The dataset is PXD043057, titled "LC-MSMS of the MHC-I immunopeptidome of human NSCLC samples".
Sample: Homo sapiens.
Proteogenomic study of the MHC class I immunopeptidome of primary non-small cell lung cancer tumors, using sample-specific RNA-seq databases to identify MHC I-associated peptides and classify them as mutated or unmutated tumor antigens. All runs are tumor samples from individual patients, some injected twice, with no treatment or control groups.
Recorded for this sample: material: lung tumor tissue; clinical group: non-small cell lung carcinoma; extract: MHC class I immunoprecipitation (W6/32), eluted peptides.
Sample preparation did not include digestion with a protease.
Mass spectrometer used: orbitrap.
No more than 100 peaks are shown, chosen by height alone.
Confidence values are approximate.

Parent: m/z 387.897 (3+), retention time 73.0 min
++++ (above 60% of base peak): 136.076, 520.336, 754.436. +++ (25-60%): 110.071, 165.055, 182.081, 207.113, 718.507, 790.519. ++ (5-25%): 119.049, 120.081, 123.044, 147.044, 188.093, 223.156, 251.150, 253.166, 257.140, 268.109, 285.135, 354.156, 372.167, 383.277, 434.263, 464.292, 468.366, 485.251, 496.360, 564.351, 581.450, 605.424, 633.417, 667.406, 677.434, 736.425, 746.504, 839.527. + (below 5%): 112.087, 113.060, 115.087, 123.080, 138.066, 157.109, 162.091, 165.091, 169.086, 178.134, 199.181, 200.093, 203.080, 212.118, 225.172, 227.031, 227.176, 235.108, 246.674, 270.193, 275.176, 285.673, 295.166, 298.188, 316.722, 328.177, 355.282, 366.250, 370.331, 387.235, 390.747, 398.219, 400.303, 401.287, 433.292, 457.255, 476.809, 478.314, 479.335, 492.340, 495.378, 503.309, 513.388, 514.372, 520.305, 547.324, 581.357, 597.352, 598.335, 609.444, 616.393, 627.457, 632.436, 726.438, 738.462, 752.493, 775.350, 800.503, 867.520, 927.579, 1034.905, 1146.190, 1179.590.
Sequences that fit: {"SFHLIRLLY": "near certain, 99%"}
Molecular formula: C57H88N14O12 | Calculated mass: 1160.6706 Da
Labelled peaks:
110.071: imm H
112.087: imm R-NH3
120.081: imm F
136.076: imm Y
182.081: y1
199.181: internal LI-CO
207.113: a2
223.156: internal HL-CO
227.176: internal LI
235.108: b2
251.150: internal HL
257.140: internal FH-CO
270.193: internal IR
285.135: internal FH
295.166: y2
354.156: b3-H2O
372.167: b3
383.277: internal LIR
398.219: internal FHL
434.263: b7^2+
457.255: a4
464.292: y7^2+
485.251: b4
496.360: internal LIRL
520.336: internal HLIR
547.324: y4-NH3
564.351: y4
598.335: b5
677.434: y5
726.438: a6
736.425: b6-H2O
754.436: b6
790.519: y6
839.527: a7
867.520: b7
927.579: y7